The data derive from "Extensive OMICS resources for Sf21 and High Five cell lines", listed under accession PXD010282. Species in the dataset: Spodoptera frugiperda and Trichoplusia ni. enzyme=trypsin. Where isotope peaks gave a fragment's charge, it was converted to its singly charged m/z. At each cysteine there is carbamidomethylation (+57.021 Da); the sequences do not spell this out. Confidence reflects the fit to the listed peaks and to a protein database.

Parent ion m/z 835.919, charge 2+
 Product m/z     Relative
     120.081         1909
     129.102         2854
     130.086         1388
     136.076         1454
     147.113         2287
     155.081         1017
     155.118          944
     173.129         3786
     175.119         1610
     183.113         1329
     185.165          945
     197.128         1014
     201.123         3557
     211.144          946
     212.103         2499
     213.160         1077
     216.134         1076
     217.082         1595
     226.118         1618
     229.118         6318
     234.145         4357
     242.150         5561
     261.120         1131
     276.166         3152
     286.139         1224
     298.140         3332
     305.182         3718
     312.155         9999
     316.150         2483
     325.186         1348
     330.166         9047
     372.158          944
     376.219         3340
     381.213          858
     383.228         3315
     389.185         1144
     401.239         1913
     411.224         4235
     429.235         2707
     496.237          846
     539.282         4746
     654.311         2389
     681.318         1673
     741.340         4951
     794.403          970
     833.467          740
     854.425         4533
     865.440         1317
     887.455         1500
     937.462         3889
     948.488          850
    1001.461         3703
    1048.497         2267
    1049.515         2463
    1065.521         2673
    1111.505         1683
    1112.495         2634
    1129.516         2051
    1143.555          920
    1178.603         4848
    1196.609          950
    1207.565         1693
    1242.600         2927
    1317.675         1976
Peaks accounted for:
ion	m/z
y1-H2O	129.102
y1-NH3	130.086
immonium Y	136.076
y1	147.113
VL-CO internal	185.165
a2	201.123
VL internal	213.160
y2-H2O	216.134
DT internal	217.082
b2	229.118
y2	234.145
LQ internal	242.150
DTV-H2O internal	298.140
y3	305.182
b3-H2O	312.155
DTV internal	316.150
b3	330.166
y4	376.219
LQM[Oxidation] internal	389.185
a4	401.239
b4-H2O	411.224
b4	429.235
y5	539.282
y6	654.311
y7	741.340
y8	854.425
y9-CH4SO	937.462
y9	1001.461
y10-CH4SO	1065.521
y10-H2O	1111.505
y10-NH3	1112.495
y10	1129.516
y11-CH4SO	1178.603
y11	1242.600
First choice: LDTVLQM[Oxidation]LSDYAASK (very high, 99%)
Modifications: oxidation on M7 | Explained intensity: 71% | Bond coverage: 13 of 14 | Neutral mass: 1669.823 Da